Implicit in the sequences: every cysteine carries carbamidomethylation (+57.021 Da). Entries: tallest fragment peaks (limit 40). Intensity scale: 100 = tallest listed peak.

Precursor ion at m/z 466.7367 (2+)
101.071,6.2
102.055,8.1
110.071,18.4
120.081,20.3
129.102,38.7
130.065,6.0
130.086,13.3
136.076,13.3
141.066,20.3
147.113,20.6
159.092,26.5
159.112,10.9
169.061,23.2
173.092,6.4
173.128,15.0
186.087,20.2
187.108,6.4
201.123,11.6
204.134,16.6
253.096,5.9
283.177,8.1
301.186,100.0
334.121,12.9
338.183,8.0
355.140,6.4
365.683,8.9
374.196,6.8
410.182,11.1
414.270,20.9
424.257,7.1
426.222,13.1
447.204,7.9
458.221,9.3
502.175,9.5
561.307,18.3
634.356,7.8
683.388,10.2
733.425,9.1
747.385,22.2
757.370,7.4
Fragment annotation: y1 = 147.113, y2 = 204.134, y3 = 301.186, y4 = 414.270, y5 = 561.307, y6 = 747.385, y6 2+ = 374.196, b2 = 186.087, y1-H2O = 129.102, y1-NH3 = 130.086, y2-NH3 = 187.108, y3-H2O = 283.177, y6-CH4SO = 683.388, y6-NH3 2+ = 365.683, b2-NH3 = 169.061, b3-NH3 = 355.140, b4-NH3 = 502.175, precursor-NH3 2+ = 458.221, internal WM[+15.9949] = 334.121, internal WM[+15.9949]I = 447.204, W immonium = 159.092
Leading candidate: ANWM[+15.9949]IPGK - 0.99
Calculated monoisotopic mass: 931.4586 Da
Mass error: +0.3 ppm
Bonds covered: 6 of 7
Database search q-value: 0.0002
Neutral mass: 931.459 Da
Residues the ladder does not order: A1-N2

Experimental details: organism=Homo sapiens. The sample: material: brain; extract: sarkosyl-insoluble fraction; method: label-free LC-MS/MS, Q Exactive Plus. Enzyme: trypsin. The experiment used HCD for fragmentation.